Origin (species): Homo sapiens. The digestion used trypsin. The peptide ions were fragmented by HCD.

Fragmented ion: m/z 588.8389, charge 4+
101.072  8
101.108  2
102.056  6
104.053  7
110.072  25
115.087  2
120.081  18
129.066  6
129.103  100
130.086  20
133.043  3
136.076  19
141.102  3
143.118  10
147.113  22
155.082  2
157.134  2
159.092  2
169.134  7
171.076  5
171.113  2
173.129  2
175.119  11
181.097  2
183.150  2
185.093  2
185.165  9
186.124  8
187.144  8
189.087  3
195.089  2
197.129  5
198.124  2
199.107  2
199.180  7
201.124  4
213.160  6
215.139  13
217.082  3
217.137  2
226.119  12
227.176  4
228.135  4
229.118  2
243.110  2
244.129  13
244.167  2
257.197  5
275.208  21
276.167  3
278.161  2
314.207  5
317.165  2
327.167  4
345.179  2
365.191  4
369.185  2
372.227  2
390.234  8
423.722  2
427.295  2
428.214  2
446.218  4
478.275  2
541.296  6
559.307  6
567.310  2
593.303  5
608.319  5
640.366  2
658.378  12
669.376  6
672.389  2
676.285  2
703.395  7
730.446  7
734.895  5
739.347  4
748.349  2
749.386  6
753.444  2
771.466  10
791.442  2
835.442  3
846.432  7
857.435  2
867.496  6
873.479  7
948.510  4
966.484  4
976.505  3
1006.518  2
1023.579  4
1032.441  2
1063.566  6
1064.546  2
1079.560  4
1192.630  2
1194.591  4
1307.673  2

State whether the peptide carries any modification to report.
Yes, it carries deamidation on N20.

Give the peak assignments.
129.103 -> y1-H2O | 110.072 -> H immonium | 147.113 -> y1 | 275.208 -> y2 | 130.086 -> y1-NH3 | 658.378 -> b6 | 771.466 -> b7 | 390.234 -> y3 | 104.053 -> M immonium | 730.446 -> y7 | 102.056 -> E immonium | 541.296 -> b5-H2O | 669.376 -> y13++ | 559.307 -> b5 | 867.496 -> y8 | 734.895 -> y14++ | 314.207 -> internal TLV | 257.197 -> y2-H2O | 228.135 -> internal GGL | 446.218 -> b4 | 365.191 -> internal HGGL | 327.167 -> b3-H2O | 1023.579 -> y10 | 189.087 -> a2 | 217.082 -> b2 | 640.366 -> b6-H2O | 427.295 -> internal TLVL | 753.444 -> b7-H2O | 345.179 -> b3 | 791.442 -> y15++ | 428.214 -> b4-H2O | 317.165 -> internal MGK | 101.108 -> K immonium

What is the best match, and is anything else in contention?
TDKTLVLLMGKEGVHGGLIN[Deamidated]KK
Probability: 99%
Close rivals: none

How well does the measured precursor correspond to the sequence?
Theoretical m/z = 588.8384, thus error = +0.8 ppm.